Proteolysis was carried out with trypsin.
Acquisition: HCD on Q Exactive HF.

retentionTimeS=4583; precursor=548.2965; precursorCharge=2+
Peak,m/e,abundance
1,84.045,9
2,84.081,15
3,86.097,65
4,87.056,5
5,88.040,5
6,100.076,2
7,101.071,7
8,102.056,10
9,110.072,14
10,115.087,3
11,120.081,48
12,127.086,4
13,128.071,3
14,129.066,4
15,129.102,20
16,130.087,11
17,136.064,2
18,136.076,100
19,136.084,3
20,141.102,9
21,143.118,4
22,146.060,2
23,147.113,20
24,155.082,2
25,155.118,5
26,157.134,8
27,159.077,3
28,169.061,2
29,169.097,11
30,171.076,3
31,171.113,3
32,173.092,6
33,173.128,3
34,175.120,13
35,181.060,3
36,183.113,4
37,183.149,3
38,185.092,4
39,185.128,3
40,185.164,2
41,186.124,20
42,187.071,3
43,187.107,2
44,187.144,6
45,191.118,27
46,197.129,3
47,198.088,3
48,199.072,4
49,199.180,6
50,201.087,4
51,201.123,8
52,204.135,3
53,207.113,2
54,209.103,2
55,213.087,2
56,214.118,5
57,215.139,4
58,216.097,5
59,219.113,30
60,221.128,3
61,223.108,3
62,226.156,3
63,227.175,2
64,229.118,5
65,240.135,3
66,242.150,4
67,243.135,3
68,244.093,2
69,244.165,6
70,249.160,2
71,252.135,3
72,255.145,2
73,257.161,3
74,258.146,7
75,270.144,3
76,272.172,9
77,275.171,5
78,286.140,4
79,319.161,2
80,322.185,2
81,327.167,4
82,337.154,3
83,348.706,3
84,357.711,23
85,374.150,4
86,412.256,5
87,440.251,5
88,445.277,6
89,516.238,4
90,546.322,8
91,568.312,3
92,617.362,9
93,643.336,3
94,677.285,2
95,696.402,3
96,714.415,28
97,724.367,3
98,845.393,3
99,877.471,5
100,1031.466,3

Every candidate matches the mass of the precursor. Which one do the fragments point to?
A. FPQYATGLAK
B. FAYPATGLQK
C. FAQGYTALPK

B, sequence FAYPATGLQK. b and y ions with a match: 1 for A, 9 for B and 4 for C.

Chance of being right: 0.99
Assigned peaks: 84.05 [imm. Q-NH3], 84.08 [imm. K-NH3], 86.10 [imm. L/I], 101.07 [imm. Q], 120.08 [imm. F], 129.10 [y1-H2O], 130.09 [y1-NH3], 136.08 [imm. Y], 141.10 [internal-PA-CO], 143.12 [internal-GL-CO], 147.11 [y1], 155.08 [internal-AT-H2O], 159.08 [internal-TG], 169.10 [internal-PA], 171.11 [internal-GL], 173.09 [internal-AT], 191.12 [a2], 219.11 [b2], 242.15 [internal-LQ], 252.14 [internal-PAT-H2O], 257.16 [y2-H2O], 258.15 [y2-NH3], 270.14 [internal-PAT], 275.17 [y2], 327.17 [internal-PATG], 348.71 [y7-H2O²⁺], 357.71 [y7²⁺], 440.25 [internal-PATGL], 445.28 [y4], 546.32 [y5], 568.31 [internal-PATGLQ], 617.36 [y6], 696.40 [y7-H2O], 714.42 [y7], 877.47 [y8]